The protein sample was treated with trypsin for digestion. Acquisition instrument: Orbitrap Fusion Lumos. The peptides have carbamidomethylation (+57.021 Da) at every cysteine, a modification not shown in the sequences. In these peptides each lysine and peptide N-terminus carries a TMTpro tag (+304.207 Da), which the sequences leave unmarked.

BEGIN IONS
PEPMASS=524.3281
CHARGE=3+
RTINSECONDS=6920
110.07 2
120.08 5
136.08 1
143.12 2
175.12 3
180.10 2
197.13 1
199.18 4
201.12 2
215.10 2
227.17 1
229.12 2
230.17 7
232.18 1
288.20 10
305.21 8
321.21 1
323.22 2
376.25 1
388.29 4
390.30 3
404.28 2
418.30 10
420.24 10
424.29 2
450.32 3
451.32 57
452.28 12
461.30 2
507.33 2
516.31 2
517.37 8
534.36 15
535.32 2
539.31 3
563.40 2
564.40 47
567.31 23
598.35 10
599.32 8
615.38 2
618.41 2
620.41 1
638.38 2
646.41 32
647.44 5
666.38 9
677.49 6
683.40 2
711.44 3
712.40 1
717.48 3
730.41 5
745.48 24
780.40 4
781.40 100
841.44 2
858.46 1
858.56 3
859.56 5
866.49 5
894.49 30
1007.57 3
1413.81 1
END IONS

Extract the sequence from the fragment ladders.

The neutral mass is 1569.962 Da for the 3+ precursor at m/z 524.3281.

From the C-terminus, the y series, with water plus one proton (19.018) as its origin:
y1 451.32: +432.30 = K(+304.21)
y2 564.40: +113.08 = L/I
y3 677.49: +113.09 = L/I
Difference between MH+ and the last y ion: 893.48 = an unassigned stretch

b ions: N-terminus first, starting mass one proton (1.007):
b1 420.24: +419.23 = D with the terminal +304.21
b2 567.31: +147.07 = F
b3 666.38: +99.07 = V
b4 781.40: +115.02 = D
b5 894.49: +113.09 = L/I
b6 1007.57: +113.08 = L/I
MH+ minus water minus the last b ion: 545.39 = a gap that fits K(+304.21) + L/I (order open)

The matching peptide is DFVDLIIK; 1569.963 Da is its calculated mass. Telling L from I takes more than these masses.

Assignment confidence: 0.99
Peak labels:
451.32 y1
564.40 y2
677.49 y3
420.24 b1
567.31 b2
666.38 b3
781.40 b4
894.49 b5
1007.57 b6
539.31 a2
638.38 a3
866.49 a5
199.18 internal-LI-CO
201.12 internal-DL-CO
215.10 internal-VD
227.17 internal-LI
229.12 internal-DL
120.08 immonium F
305.21 intact tag